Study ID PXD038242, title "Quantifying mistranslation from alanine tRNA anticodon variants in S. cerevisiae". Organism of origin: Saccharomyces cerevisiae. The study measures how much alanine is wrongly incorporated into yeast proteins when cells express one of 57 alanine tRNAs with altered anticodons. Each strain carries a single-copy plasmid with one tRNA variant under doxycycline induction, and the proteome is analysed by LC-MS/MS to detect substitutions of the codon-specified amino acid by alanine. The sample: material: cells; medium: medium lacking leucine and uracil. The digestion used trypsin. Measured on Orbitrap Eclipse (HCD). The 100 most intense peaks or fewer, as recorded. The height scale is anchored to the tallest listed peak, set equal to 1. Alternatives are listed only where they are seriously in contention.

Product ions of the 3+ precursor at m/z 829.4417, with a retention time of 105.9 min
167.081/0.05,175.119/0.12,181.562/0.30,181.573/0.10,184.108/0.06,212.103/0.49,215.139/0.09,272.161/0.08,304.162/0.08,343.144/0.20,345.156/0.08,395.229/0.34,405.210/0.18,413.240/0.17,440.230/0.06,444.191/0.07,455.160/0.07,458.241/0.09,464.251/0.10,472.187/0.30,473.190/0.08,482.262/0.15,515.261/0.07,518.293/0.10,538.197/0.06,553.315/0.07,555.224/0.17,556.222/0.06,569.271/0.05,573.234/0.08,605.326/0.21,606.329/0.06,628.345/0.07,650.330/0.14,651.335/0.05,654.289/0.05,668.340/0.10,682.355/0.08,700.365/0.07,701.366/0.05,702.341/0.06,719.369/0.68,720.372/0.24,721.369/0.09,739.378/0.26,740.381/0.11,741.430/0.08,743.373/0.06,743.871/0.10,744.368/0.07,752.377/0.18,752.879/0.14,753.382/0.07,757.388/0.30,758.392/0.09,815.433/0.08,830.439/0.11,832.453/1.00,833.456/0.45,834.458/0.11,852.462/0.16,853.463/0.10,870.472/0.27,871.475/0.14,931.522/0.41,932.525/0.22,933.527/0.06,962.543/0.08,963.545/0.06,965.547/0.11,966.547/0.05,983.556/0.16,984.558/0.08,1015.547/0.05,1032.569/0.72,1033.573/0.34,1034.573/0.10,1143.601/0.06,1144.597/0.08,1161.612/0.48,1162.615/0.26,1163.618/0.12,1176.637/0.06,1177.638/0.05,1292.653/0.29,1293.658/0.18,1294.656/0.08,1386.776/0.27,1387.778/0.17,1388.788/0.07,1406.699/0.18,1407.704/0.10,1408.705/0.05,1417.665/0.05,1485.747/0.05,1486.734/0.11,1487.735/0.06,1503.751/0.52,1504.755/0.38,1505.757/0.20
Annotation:
832.453 y7
1032.569 y9
719.369 y6
1503.751 y13
212.103 PN internal
1161.612 y10
833.456 y7 13C
931.522 y8
1504.755 y13 13C
395.229 b3-H2O
1033.573 y9 13C
757.388 b6
472.187 PNME internal
1292.653 y11
870.472 b7
1162.615 y10 13C
739.378 b6-H2O
720.372 y6 13C
932.525 y8 13C
605.326 y5
1505.757 y13 13C2
343.144 PNM internal
752.377 y13²⁺
405.210 y3
1406.699 y12
1293.658 y11 13C
413.240 b3
852.462 b7-H2O
983.556 b8
482.262 b4-H2O
752.879 y13²⁺ 13C
871.475 b7 13C
175.119 y1
1163.618 y10 13C2
1486.734 y13-NH3
965.547 b8-H2O
740.381 b6-H2O 13C
834.458 y7 13C2
743.871 y13-NH3²⁺
853.463 b7-H2O 13C
1034.573 y9 13C2
518.293 y4
668.340 b5-H2O
1407.704 y12 13C
758.392 b6 13C
215.139 a2
721.369 y6 13C2
458.241 SWAL internal
1294.656 y11 13C2
345.156 SWA internal
984.558 b8 13C
573.234 PNMET internal
1144.597 y10-H2O 13C
473.190 PNME internal 13C
815.433 y7-NH3
304.162 y2
744.368 y13-NH3²⁺ 13C
753.382 y13²⁺ 13C2
515.261 K(ac)SWA internal
1176.637 b10-H2O
1487.735 y13-NH3 13C
606.329 y5 13C
743.373 y13-H2O²⁺
702.341 y6-NH3
933.527 y8 13C2
1143.601 y10-H2O
184.108 PN-CO internal
1485.747 y13-H2O
1408.705 y12 13C2
1177.638 b10-H2O 13C
966.547 b8-H2O 13C
1015.547 y9-NH3
ID: EIK(ac)SWALLPNMETVLNSLTER
Estimated confidence: very strong, 99%
Modifications: acetylation on K3 | Chemical formula: C110H180N28O35S | Matched intensity: 84% | Backbone bonds with an ion: 16 of 20 | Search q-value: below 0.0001 | From protein: Eukaryotic translation initiation factor 3 subunit C (NIP1, P32497) | Residues: 696-716 | Organism: Saccharomyces cerevisiae | Observed mass: 2485.303 Da | Stretches of unproven order: E1-K3, S4-A6